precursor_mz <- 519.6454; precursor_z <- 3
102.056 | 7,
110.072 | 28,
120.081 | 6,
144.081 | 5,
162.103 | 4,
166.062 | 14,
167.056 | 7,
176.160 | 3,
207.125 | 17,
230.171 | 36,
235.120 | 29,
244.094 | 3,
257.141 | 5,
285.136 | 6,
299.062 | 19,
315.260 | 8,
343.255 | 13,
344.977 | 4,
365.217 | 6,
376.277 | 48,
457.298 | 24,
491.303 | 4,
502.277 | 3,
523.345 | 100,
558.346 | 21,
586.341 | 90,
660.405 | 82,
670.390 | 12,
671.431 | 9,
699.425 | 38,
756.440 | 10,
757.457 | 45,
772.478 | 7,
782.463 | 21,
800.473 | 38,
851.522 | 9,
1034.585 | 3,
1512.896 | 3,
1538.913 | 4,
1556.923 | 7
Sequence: (+229.16)-INELTPHFK(+229.16) (confidence 0.99)
PTMs: a TMT 6/10/11-plex tag on the N-terminus and a TMT 6/10/11-plex tag on K9; Molecular formula: C67[13C]8H119N15[15N]2O18; Theoretical neutral mass: 1555.9128 Da; Precursor mass error: +1.0 ppm; Bond coverage: 8 of 8; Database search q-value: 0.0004; Taxon: Cupriavidus necator; Residues whose order the peaks leave open: none
What each peak is:
102.056 | 7 E immonium,
110.072 | 28 H immonium,
120.081 | 6 F immonium,
144.081 | 5 ?,
162.103 | 4 ?,
166.062 | 14 ?,
167.056 | 7 ?,
176.160 | 3 ?,
207.125 | 17 PH-CO internal,
230.171 | 36 intact tag,
235.120 | 29 PH internal,
244.094 | 3 NE internal,
257.141 | 5 HF-CO internal,
285.136 | 6 HF internal,
299.062 | 19 ?,
315.260 | 8 a1,
343.255 | 13 b1,
344.977 | 4 ?,
365.217 | 6 ?,
376.277 | 48 y1,
457.298 | 24 b2,
491.303 | 4 ?,
502.277 | 3 ?,
523.345 | 100 y2,
558.346 | 21 a3,
586.341 | 90 b3,
660.405 | 82 y3,
670.390 | 12 ?,
671.431 | 9 a4,
699.425 | 38 b4,
756.440 | 10 ?,
757.457 | 45 y4,
772.478 | 7 a5,
782.463 | 21 b5-H2O,
800.473 | 38 b5,
851.522 | 9 ?,
1034.585 | 3 b7,
1512.896 | 3 ?,
1538.913 | 4 ?,
1556.923 | 7 precursor

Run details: Species of origin: Cupriavidus necator H16. Sample conditions: strain: H16; material: cells. Proteolysis was carried out with trypsin. The spectra were recorded on Q Exactive. The software merged each recognised isotope cluster into one peak at charge 1.